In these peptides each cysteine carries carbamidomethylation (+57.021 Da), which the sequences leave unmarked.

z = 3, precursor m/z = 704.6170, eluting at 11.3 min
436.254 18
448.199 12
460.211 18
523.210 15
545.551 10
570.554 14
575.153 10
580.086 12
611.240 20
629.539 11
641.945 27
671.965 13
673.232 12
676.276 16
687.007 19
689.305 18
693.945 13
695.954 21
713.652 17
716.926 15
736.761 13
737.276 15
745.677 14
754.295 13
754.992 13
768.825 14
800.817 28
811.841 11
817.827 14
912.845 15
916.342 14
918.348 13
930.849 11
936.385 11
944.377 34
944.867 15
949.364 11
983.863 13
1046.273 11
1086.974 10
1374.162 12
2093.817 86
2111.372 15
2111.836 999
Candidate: SHTGEKPY[+79.9663]VCEHEGCNK - 90%
Intensity explained: 65% | Backbone bonds with an ion: 4 of 16 | Order not shown by the fragments: S1-H2, T3-E5, P7-E13, G14-K17
Fragment ions:
611.24 → b10-H2O^2+
671.97 → p-H3PO4^3+
736.76 → y11^2+
800.82 → y12^2+
817.83 → b13^2+
944.38 → y15^2+
2111.84 → p

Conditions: The sample derives from Homo sapiens. Sample conditions: strain: HEK293T; material: cell lysate; extract: TiO2 phosphopeptide enrichment. The peptides result from digestion with trypsin.